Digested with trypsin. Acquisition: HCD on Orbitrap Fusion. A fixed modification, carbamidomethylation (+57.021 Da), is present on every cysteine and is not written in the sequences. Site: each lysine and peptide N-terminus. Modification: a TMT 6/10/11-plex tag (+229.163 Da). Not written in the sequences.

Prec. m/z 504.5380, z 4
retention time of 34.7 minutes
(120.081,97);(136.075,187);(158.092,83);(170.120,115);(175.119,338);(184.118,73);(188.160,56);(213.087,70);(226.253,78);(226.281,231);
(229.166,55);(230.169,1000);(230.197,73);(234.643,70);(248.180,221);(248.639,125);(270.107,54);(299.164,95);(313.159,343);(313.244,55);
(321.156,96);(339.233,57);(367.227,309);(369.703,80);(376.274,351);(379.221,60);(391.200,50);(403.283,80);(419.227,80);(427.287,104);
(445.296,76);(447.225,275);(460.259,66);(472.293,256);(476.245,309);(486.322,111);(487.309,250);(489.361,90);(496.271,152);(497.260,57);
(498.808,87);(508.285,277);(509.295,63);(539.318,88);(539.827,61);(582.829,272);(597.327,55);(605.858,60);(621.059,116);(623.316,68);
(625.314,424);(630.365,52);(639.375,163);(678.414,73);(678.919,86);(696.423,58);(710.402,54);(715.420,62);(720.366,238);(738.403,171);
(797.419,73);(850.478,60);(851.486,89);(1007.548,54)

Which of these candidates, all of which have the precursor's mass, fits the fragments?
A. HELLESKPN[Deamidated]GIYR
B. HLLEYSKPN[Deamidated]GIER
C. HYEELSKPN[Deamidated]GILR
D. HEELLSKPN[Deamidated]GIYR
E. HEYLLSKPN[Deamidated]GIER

Answer D: HEELLSKPN[Deamidated]GIYR. Matching b and y ions: 11 for A, 3 for B, 4 for C, 16 for D and 6 for E.

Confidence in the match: almost certain, 99%
Annotation:
175.119 y1
508.285 y4
623.316 y5
720.366 y6
539.318 y7++
582.829 y8++
639.375 y9++
367.227 b1
184.118 b1++
496.271 b2
248.639 b2++
625.314 b3
313.159 b3++
738.403 b4
369.703 b4++
851.486 b5
158.092 y1-NH3
321.156 y2-NH3
630.365 y9-H2O++
339.233 a1
597.327 a3
710.402 a4
213.087 PN[Deamidated] internal
270.107 PN[Deamidated]G internal
427.287 SK-H2O internal
445.296 SK internal
136.075 imm(Y)
230.169 tag ion